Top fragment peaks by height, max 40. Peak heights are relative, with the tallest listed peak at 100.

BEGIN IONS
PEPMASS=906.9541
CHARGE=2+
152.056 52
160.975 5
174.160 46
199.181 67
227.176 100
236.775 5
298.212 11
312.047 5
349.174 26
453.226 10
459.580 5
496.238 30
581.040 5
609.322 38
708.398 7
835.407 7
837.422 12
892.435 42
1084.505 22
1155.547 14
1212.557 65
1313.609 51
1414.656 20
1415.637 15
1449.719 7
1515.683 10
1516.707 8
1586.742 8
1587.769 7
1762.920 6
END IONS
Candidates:
1. ILATTTGASC[+57.0215]EVLFSDK: 99%
Mods: carbamidomethylation on C10; Formula: C78H129N19O28S; Monoisotopic mass: 1811.8975 Da; Mass error: -2.1 ppm; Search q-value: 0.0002; Source protein: WD_REPEATS_REGION domain-containing protein (CELE_F49D11.10, A7DT40); Protein positions: 27-43; Measured neutral mass: 1811.894 Da; Residues whose order the peaks leave open: S9-C10, S15-K17
Matched peaks: 199.181 = a2 | 227.176 = b2 | 298.212 = b3 | 349.174 = y3 | 496.238 = y4 | 609.322 = y5 | 708.398 = y6 | 837.422 = y7 | 1084.505 = y9 | 1155.547 = y10 | 1212.557 = y11 | 1313.609 = y12 | 1414.656 = y13 | 1515.683 = y14 | 1586.742 = y15

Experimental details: Sample source (organism): Caenorhabditis elegans. RNA pulldown study to find proteins that read 5-methylcytosine (m5C) and its oxidised derivatives (hm5C, hm5Cm, f5C) in C. elegans. Biotinylated RNA baits carrying modified cytosines in single-strand, double-strand and loop contexts were incubated with whole-worm lysates from gravid adults, with beads-only and unmodified-C baits as controls, in biological triplicate. Recorded for this sample: material: whole worm lysate, RNA bait pulldown; time: gravid adult; medium: NGM plates with E. coli HB101. Proteolytic enzyme: trypsin. The instrument was Q Exactive. Peaks come from MaxQuant's processed lists, in which most multiply charged fragments are given as 1+.